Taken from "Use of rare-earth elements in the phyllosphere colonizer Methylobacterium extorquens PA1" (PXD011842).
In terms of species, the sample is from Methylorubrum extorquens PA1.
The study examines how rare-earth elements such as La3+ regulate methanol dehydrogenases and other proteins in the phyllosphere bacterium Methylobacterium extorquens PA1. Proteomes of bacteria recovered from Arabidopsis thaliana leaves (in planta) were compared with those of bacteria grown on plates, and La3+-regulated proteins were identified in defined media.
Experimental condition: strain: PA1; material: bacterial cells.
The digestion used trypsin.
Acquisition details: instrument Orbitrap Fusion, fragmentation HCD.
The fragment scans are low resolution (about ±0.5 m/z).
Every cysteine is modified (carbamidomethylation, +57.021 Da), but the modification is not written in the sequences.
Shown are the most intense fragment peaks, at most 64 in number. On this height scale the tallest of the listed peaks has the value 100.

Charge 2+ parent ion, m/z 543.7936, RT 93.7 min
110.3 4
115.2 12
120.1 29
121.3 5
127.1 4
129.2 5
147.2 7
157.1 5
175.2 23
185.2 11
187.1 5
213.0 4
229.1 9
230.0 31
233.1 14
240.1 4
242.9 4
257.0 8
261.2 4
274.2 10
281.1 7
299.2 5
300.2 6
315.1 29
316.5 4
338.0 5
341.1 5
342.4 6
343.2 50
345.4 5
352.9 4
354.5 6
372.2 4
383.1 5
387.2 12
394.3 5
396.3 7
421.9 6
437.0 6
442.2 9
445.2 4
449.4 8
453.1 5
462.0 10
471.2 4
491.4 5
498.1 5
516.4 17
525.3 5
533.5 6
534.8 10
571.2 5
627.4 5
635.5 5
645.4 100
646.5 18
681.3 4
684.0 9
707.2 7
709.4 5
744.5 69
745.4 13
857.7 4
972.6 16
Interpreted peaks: 175.2 (y1+); 274.2 (y2+); 387.2 (y3+); 516.4 (y4+); 645.4 (y5+); 744.5 (y6+); 857.7 (y7+); 972.6 (y8+); 115.2 (b1+); 230.0 (b2+); 343.2 (b3+); 442.2 (b4+); 571.2 (b5+); 157.1 (y1-H2O+); 627.4 (y5-H2O+); 315.1 (a3+); 534.8 (precursor-H2O++); 646.5 (y5+ isotope); 745.4 (y6+ isotope)
Peptide candidates:
#1 [+43.0058]-ADLVEEIVR, probability 0.90
Formula: C46H79N13O17
Monoisotopic mass: 1085.5717 Da
Mass error: +0.9 ppm
Bonds covered: 8 of 8
Stretches of unproven order: none